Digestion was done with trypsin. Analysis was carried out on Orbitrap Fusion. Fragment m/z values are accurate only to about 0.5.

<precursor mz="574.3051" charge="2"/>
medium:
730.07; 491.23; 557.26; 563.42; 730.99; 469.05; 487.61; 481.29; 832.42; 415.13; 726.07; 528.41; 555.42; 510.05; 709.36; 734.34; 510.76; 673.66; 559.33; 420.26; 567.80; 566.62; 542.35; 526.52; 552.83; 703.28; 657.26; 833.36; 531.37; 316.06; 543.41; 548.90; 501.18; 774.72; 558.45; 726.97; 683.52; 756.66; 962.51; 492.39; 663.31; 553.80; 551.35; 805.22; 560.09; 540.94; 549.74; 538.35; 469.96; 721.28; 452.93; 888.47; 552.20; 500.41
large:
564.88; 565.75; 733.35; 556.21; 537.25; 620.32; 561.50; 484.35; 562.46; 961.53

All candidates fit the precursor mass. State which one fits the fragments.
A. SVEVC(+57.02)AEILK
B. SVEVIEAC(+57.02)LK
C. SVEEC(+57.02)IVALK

B, which is SVEVIEAC(+57.02)LK. Looking at matched b and y ions, we get 7 for A, 12 for B and 7 for C.

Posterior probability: 99%
Fragment matches: b3 316.06 | b4 415.13 | y3 420.26 | y8(2+) 481.29 | y4 491.23 | y4 isotope 492.39 | y5 620.32 | b6 657.26 | y6 733.35 | y6 isotope 734.34 | y7 832.42 | y7 isotope 833.36 | b8 888.47 | y8 961.53 | y8 isotope 962.51